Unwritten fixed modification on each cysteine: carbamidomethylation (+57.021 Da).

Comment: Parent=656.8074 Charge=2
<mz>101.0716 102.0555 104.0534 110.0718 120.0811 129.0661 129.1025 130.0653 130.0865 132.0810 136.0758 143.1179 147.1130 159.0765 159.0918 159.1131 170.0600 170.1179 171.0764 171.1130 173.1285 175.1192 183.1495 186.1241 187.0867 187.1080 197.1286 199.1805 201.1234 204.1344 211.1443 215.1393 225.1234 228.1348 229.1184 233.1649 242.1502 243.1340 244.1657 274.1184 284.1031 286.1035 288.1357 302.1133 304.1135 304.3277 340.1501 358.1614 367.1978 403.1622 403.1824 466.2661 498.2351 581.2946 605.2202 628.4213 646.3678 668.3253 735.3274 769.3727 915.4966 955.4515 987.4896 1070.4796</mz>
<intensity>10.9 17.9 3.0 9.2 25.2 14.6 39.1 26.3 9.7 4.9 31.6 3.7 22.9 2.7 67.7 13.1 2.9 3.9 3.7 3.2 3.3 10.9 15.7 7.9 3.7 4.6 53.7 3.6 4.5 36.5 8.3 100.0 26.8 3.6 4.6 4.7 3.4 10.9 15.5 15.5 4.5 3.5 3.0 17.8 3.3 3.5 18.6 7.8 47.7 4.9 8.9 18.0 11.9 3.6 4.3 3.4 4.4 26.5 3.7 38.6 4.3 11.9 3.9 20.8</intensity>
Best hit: EIDWTSDVYGK 99%
Mods: none
Chemical formula: C59H85N13O21
Mass error: +1.5 ppm
Intensity explained: 68%
Cleavages seen: 9 of 10
Residues the ladder does not order: E1-I2
Explained peaks: 102.0555 a1; 129.1025 y1-H2O; 130.0865 y1-NH3; 136.0758 imm. Y; 147.1130 y1; 159.0918 imm. W; 186.1241 y2-H2O; 187.1080 y2-NH3; 201.1234 int(ID-CO); 204.1344 y2; 215.1393 a2; 225.1234 b2-H2O; 229.1184 int(ID); 243.1340 b2; 274.1184 int(DW-CO); 286.1035 int(TSD-H2O); 288.1357 int(WT); 302.1133 int(DW); 304.1135 int(TSD); 340.1501 b3-H2O; 358.1614 b3; 367.1978 y3; 403.1622 int(DWT); 403.1824 int(TSDV); 466.2661 y4; 581.2946 y5; 668.3253 y6; 769.3727 y7; 955.4515 y8; 1070.4796 y9

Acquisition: Enzyme used for proteolysis: trypsin. Mass spectrometer used: Q Exactive.